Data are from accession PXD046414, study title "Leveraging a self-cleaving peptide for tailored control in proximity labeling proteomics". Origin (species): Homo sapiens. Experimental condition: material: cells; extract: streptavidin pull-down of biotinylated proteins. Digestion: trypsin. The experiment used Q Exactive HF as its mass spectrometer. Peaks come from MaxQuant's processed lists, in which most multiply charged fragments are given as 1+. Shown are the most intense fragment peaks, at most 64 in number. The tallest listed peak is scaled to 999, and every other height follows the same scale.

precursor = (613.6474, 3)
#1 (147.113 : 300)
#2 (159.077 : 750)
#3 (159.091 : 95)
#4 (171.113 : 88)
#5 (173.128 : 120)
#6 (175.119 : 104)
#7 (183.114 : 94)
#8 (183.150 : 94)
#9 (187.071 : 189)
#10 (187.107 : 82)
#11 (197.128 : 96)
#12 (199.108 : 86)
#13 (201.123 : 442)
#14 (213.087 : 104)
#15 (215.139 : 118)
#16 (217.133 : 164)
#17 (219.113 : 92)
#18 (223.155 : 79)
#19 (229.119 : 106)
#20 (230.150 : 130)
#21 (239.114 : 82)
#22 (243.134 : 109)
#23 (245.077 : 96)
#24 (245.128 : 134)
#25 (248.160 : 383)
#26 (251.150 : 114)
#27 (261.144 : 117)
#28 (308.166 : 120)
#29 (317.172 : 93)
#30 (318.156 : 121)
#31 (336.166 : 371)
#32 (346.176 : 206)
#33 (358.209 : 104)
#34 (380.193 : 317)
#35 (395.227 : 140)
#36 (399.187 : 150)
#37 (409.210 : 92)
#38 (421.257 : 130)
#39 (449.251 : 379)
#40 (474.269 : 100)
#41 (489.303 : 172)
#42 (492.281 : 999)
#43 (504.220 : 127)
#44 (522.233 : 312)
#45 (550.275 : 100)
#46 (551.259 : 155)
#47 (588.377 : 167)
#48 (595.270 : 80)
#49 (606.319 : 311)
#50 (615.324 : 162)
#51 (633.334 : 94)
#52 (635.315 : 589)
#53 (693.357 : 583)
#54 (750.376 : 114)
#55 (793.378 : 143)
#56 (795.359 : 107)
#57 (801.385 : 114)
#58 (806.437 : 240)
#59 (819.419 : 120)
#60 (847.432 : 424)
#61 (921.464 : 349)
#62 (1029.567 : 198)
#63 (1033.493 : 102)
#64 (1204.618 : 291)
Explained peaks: {"y1 +K": 147.11, "y2 +T": 248.16, "y3 +F": 395.23, "y4 +P": 492.28, "y5 +N": 606.32, "y6 +S": 693.36, "y7 +L": 806.44, "y8 +D": 921.46, "y11 +PSV": 1204.62, "b2 +DA": 187.07, "b5 +PTH": 522.23, "b6 +L": 635.32, "b6^2": 318.16, "b10": 1033.49, "y2-H2O": 230.15, "y4-H2O": 474.27, "b5-H2O": 504.22, "b8-H2O": 801.39, "a2": 159.08, "int(PT-CO)": 171.11, "int(LS-CO)": 173.13, "int(LS-H2O)": 183.11, "int(SV)": 187.11, "int(PT)": 199.11, "int(LS)": 201.12, "int(PF-CO)": 217.13, "int(HL-CO)": 223.16, "int(DL)": 229.12, "int(TH)": 239.11, "int(PF)": 245.13, "int(HL)": 251.15, "int(PTH)": 336.17, "int(PFT)": 346.18, "int(PSVD)": 399.19, "int(PTHL)": 449.25, "int(PTHLPS)": 633.33}
Sequences that fit:
  DAPTHLPSVDLSNPFTK, 0.99
Share of listed intensity explained: 70% | Precursor neutral mass: 1837.920 Da | Order taken from the database: D1-A2, P3-H5, P7-V9